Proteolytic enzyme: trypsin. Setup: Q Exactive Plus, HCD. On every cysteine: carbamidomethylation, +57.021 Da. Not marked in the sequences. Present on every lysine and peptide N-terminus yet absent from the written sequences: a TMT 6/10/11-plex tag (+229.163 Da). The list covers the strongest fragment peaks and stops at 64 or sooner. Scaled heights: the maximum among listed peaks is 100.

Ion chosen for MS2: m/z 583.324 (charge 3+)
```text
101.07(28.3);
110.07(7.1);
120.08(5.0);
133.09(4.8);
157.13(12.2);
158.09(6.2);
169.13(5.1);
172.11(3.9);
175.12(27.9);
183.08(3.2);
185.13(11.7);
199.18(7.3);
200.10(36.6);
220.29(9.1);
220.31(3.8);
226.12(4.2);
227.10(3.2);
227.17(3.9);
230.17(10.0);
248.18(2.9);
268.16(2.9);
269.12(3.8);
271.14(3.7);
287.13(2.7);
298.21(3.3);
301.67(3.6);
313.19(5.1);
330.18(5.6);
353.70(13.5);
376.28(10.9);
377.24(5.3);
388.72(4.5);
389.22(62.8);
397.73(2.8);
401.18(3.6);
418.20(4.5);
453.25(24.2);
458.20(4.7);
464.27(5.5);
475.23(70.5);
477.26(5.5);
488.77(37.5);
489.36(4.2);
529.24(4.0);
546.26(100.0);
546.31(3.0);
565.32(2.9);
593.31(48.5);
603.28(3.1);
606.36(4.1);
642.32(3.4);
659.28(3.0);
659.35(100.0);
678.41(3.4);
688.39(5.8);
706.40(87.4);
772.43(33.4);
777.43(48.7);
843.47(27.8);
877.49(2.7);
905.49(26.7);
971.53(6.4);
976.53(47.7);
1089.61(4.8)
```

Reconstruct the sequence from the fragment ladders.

The precursor appears at m/z 583.324 with charge 3+; its neutral mass is 1746.950 Da.

Starting from water plus a proton (19.018), the y series reads from the C-terminus:
y1 175.12: +156.10 = R
y3 418.20: +243.08 = a gap that fits D + Q, or E + N (order open)
y4 475.23: +57.03 = G
y5 546.26: +71.03 = A
y6 659.35: +113.09 = L/I
y7 772.43: +113.08 = L/I
y8 843.47: +71.04 = A
y9 971.53: +128.06 = Q
Whole peptide (MH+) minus the last y ion: 776.43 = a gap of unknown composition

Reading from the N-terminal end, the b series starts at a proton (1.007):
b1 377.24: +376.23 = F with the terminal +229.16
b2 464.27: +87.03 = S
b3 593.31: +129.04 = E
b4 706.40: +113.09 = L/I
b5 777.43: +71.03 = A
b6 905.49: +128.06 = Q
b7 976.53: +71.04 = A
b8 1089.61: +113.08 = L/I

What the steps support is FSELAQALLAG{243.08}R; they leave the rest open. L stands for leucine or isoleucine, which have the same mass.

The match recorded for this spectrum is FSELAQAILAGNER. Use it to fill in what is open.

- NE: calculated 243.086, observed 243.08
The peptide's calculated mass is 1746.947 Da.

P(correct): 0.99
Explained peaks: y1 (175.12); y3 (418.20); y4 (475.23); y5 (546.26); y6 (659.35); y6²⁺ (330.18); y7 (772.43); y8 (843.47); y9 (971.53); b1 (377.24); b2 (464.27); b3 (593.31); b4 (706.40); b5 (777.43); b6 (905.49); b7 (976.53); b8 (1089.61); y1-NH3 (158.09); y2-NH3 (287.13); y3-NH3 (401.18); y4-NH3 (458.20); y5-NH3 (529.24); y6-NH3 (642.32); y9-H2O²⁺ (477.26); b4-H2O (688.39); a3 (565.32); a4 (678.41); a6 (877.49); int(LA-CO) (157.13); int(AQ-CO) (172.11); int(LA) (185.13); int(IL-CO) (199.18); int(AQ) (200.10); int(IL) (227.17); int(AQA) (271.14); int(AIL) (298.21); int(LAQ) (313.19); Imm-Q (101.07); Imm-F (120.08); tag ion (230.17)